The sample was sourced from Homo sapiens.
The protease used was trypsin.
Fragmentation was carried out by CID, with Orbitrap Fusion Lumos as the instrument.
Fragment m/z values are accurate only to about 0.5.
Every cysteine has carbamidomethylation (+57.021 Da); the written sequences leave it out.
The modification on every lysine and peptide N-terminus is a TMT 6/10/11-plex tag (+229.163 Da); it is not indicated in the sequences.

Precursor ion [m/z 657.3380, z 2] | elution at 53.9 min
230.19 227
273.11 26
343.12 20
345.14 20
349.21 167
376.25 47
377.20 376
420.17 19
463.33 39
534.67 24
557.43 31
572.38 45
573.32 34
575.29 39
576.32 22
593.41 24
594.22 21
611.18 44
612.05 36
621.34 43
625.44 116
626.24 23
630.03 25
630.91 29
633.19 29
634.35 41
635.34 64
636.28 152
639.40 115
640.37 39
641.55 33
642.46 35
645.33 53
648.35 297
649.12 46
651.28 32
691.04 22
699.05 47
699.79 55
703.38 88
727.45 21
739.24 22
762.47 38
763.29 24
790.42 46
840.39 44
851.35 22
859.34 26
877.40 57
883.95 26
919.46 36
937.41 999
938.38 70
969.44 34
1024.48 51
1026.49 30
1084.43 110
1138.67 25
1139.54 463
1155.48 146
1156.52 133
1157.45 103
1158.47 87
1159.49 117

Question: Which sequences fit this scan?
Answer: FPTQSSFDR (confidence 0.99)

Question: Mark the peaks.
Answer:
937.41: y8
1139.54: b8
377.20: b1
648.35: precursor-H2O^2
349.21: a1
703.38: b4
938.38: y8 iso1
877.40: b6
1024.48: b7
790.42: b5
840.39: y7
611.18: y5
575.29: b3
919.46: y8-H2O
557.43: b3-H2O
859.34: b6-H2O
273.11: y2-NH3
739.24: y6
420.17: y3-NH3

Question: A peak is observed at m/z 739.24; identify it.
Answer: That's y6 at m/z 739.24, in other words the last 6 residues (QSSFDR), charge 1+.